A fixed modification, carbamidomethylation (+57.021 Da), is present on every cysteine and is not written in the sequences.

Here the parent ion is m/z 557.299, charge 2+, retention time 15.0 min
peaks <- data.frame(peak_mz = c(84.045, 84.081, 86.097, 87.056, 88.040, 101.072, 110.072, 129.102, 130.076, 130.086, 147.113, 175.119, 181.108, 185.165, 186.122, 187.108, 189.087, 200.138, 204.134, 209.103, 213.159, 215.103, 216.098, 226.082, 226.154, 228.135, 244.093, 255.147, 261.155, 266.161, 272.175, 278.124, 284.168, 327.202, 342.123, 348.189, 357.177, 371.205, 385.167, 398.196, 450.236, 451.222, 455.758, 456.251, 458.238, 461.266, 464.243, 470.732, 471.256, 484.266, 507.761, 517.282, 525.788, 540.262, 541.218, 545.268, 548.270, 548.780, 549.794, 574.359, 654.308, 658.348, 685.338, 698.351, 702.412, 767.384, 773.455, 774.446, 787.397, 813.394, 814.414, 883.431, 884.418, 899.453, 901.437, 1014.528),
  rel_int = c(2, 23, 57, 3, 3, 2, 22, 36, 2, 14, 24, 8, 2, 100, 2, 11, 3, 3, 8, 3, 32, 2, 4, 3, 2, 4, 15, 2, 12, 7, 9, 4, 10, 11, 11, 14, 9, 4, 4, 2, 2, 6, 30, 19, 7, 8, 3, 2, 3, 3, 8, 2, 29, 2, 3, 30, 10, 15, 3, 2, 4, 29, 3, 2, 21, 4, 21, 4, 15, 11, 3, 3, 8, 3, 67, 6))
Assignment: VINEISSSHK [99%]
Formula: C47H80N14O17; Intensity explained: 69%; Cleavages seen: 9 of 9; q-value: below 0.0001; Protein match: Xaa-Pro aminopeptidase ApepP (100115136, A0A7M7G1Z4); Location: 270-279; Measured neutral mass: 1112.583 Da; Order not fixed by the main ion series: none
Annotated peaks: 147.113 y1 | 284.168 y2 | 371.205 y3 | 458.238 y4 | 545.268 y5 | 658.348 y6 | 787.397 y7 | 901.437 y8 | 451.222 y8++ | 1014.528 y9 | 507.761 y9++ | 213.159 b2 | 327.202 b3 | 456.251 b4 | 129.102 y1-H2O | 130.086 y1-NH3 | 266.161 y2-H2O | 883.431 y8-H2O | 884.418 y8-NH3 | 813.394 b8-NH3 | 185.165 a2 | 548.780 precursor-NH3++ | 200.138 int IN-CO | 216.098 int NE-CO | 226.082 int NE-H2O | 228.135 int IN | 244.093 int NE | 357.177 int INE | 84.045 imm. E-H2O | 84.081 imm. K-NH3 | 86.097 imm. L/I | 87.056 imm. N | 110.072 imm. H

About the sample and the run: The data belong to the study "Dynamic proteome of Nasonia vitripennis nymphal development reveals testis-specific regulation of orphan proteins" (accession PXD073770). Material from Nasonia vitripennis was analysed. Enzymatic digestion was performed using trypsin. The data come from Q Exactive HF.